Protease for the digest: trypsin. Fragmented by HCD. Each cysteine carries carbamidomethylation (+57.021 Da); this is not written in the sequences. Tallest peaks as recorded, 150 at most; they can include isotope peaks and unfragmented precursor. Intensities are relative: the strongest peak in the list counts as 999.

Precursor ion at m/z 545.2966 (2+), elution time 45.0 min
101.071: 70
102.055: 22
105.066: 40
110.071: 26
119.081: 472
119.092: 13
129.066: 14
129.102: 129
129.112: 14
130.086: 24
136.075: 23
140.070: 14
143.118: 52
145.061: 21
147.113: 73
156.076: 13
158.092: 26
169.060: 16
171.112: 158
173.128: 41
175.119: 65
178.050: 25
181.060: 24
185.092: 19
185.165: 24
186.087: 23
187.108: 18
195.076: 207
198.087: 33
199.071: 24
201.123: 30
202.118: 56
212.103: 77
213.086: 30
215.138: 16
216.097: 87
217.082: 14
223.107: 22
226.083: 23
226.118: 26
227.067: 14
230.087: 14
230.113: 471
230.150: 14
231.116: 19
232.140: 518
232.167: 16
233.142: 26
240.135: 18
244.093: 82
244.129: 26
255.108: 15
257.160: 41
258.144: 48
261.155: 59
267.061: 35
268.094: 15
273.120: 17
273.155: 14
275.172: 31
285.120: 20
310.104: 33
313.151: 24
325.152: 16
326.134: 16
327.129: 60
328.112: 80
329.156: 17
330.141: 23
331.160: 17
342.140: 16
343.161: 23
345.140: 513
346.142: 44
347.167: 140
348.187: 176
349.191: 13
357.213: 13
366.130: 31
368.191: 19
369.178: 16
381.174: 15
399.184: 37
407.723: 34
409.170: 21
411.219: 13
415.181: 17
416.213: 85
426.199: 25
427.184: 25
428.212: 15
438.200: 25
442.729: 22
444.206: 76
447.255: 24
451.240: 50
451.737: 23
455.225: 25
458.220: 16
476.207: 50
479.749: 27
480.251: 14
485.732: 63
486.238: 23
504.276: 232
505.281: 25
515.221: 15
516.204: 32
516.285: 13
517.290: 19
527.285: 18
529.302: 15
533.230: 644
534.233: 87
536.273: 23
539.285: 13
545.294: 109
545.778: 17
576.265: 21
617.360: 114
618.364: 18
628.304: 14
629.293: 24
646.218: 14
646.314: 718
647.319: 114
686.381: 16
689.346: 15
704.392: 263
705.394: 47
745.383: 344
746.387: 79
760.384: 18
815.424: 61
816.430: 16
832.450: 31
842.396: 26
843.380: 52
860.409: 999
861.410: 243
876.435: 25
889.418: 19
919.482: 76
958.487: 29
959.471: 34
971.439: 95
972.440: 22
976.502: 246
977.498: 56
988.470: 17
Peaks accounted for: imm(Q) = 101.07; y1-H2O = 129.10; y1-NH3 = 130.09; a2 = 143.12; y1 = 147.11; b2 = 171.11; a3 = 230.15; b3-H2O = 240.14; y2-NH3 = 244.13; int(GSQ-H2O) = 255.11; b3 = 258.14; y2 = 261.16; int(GSQ) = 273.12; y3-NH3 = 331.16; y3 = 348.19; y3 isotope = 349.19; int(SLGV) = 357.21; b4-H2O = 368.19; b4-NH3 = 369.18; y8-H2O++ = 407.72; int(SQSL) = 416.21; y4 = 447.26; y9-H2O++ = 451.24; b5-H2O = 455.23; y10-H2O++ = 479.75; y10-H2O++ isotope = 480.25; y5 = 504.28; y5 isotope = 505.28; precursor++ = 545.29; y6 = 617.36; y6 isotope = 618.36; y7-H2O = 686.38; y7 = 704.39; y7 isotope = 705.39; y8-NH3 = 815.42; y8-NH3 isotope = 816.43; y8 = 832.45; y9 = 919.48; y10-H2O = 958.49; y10-NH3 = 959.47; y10 = 976.50; y10 isotope = 977.50
Top candidate: LGSQSLGVSNK, firm
Molecular formula: C45H80N14O17 | Calculated monoisotopic mass: 1088.5826 Da | Precursor error: -3.6 ppm | Intensity explained: 24% | Bonds covered: 10 of 10 | Observed mass: 1088.579 Da | Residues whose order the peaks leave open: none